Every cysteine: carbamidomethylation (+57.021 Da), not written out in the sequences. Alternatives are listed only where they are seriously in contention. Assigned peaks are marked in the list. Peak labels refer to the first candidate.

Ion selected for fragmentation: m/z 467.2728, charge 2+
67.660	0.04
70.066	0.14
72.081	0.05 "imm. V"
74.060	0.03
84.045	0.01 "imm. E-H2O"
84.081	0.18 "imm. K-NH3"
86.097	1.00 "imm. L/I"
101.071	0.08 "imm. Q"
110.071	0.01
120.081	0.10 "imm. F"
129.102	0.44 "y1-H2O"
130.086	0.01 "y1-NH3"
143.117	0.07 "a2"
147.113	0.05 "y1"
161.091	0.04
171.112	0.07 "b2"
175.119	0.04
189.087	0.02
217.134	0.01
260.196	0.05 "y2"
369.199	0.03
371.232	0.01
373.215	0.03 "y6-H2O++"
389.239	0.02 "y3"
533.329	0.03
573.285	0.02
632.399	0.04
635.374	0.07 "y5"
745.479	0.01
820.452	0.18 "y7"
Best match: IGQFVEIK
P(correct): 99%
Mods: none
Chemical formula: C44H72N10O12
Mass error: -2.2 ppm
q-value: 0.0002
From protein: Ribonuclease R (rnr, Q88DE6)
Position in protein: 192-199
Precursor neutral mass: 932.531 Da
Order not shown by the fragments: F4-V5

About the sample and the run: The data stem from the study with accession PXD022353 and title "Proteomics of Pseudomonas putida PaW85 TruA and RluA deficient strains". Organism of origin: Pseudomonas putida KT2440. Recorded for this sample: strain: PaW85 (KT2440 isogenic); material: whole cells; genotype: wild type; medium: M9 glucose + casamino acids; time: mid-log phase. The protease used was trypsin. Data were collected on LTQ Orbitrap XL.